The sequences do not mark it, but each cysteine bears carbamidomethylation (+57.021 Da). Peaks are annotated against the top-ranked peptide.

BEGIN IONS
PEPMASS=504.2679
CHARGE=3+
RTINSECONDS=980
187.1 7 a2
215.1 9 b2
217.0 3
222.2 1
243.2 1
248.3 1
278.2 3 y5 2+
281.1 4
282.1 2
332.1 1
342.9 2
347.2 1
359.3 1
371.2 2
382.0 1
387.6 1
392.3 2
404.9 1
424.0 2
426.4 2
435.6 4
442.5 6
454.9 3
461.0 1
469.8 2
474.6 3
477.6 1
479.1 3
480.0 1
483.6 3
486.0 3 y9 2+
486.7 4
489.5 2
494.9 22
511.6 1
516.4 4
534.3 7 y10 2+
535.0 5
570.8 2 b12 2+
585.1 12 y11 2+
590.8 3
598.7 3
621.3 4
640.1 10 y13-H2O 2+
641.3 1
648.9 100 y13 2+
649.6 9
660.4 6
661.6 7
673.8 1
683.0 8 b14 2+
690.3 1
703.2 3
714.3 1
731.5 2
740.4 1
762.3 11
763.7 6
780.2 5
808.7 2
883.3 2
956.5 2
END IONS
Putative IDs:
1. TLGATPSKAEIASHQ (confidence 99%)
Modified residues: none; Formula: C64H107N19O23; Calculated mass: 1509.7787 Da; Bond coverage: 7 of 14; Protein match: Type II secretion system protein (FXB42_03750, A0A5D0WTF1); Organism: Acetobacterium wieringae; Neutral mass: 1509.782 Da; Cleavage: one end was not made by the enzyme; Residues the ladder does not order: T1-L2, G3-A4, S7-E10, I11-A12, S13-H14

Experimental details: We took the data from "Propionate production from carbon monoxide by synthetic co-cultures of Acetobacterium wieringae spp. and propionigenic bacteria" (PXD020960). Species listed for the study: Acetobacterium wieringae and Anaerotignum neopropionicum DSM 3847. Cell pellets lysed in SDS buffer with sonication; 60 µg protein run shortly on SDS-PAGE, lane cut into four slices, reduced, alkylated, in-gel trypsin digested, C18 cleanup; nanoLC C18 reversed phase, LTQ-Orbitrap XL positive mode, data-dependent CID MS/MS, label-free quantitation. Sample details: strain: Acetobacterium wieringae strain JM + Anaerotignum neopropionicum DSM 3847; material: cell pellet; treatment: carbon monoxide with 20 mM acetate; medium: basal medium with 1 mM formate, 0.1 g/L yeast extract, 20 mM acetate, CO/N2/CO2 (50:30:20) headspace; time: day 15; extract: SDS lysate, in-gel trypsin digest; fraction: gel slice 4. Proteolytic enzyme: trypsin. Acquired with CID fragmentation. Expect fragment mass errors of up to 0.5 m/z.